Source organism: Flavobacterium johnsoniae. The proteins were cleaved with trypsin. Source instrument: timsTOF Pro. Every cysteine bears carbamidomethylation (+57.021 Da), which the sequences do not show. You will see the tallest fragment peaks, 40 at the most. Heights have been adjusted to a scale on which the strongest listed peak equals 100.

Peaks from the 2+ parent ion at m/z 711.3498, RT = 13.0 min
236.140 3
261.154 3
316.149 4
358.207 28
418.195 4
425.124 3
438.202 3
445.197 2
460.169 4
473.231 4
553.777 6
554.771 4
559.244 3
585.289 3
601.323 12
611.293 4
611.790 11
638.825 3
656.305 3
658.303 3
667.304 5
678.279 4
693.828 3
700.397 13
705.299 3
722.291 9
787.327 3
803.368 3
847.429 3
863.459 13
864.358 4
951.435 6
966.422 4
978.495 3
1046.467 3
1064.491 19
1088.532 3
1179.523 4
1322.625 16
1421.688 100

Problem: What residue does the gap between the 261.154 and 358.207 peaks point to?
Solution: A difference of 97.053 is observed; it matches proline (P), residue mass 97.053.

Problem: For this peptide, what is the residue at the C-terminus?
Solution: K = lysine.

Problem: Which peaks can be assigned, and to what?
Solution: [(1421.688, "precursor"), (358.207, "y3"), (1064.491, "b9"), (1322.625, "y11"), (863.459, "y7"), (700.397, "y6"), (601.323, "y5"), (722.291, "b6"), (553.777, "y9^2"), (316.149, "b3"), (460.169, "internal TDEN"), (611.293, "y10^2"), (473.231, "y4"), (261.154, "y2"), (803.368, "b7-18"), (1088.532, "y9-18"), (559.244, "b5"), (1046.467, "b9-18"), (445.197, "b4")]

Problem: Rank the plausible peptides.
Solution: VTDENYVKDPNK (very strong, 99%)